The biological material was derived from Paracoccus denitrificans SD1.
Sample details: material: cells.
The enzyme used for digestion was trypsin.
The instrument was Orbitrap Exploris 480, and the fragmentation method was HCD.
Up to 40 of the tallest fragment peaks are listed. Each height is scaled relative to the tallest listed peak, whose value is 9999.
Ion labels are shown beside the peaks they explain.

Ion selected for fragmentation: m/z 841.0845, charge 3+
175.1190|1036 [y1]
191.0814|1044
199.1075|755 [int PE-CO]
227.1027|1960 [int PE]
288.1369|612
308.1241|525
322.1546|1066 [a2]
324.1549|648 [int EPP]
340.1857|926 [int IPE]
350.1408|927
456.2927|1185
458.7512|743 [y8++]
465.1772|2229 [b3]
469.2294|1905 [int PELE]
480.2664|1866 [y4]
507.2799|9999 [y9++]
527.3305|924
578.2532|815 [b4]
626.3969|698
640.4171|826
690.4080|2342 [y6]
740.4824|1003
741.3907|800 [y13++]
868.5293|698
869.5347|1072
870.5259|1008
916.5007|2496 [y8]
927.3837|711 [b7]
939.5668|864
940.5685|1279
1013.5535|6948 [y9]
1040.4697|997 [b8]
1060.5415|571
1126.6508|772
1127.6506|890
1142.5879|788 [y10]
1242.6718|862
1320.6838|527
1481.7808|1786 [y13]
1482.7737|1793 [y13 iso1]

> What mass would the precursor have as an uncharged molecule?
2520.232 Da. Working: subtract the proton mass 1.00728 from the m/z, then multiply by 3.

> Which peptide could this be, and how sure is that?
YWDLYEGIPELEPPEPIPHAR [99%]

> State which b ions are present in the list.
b3, b4, b7 and b8.

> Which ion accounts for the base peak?
Peak at m/z 507.2799, assigned y9++: the last 9 residues (PPEPIPHAR), charge 2+.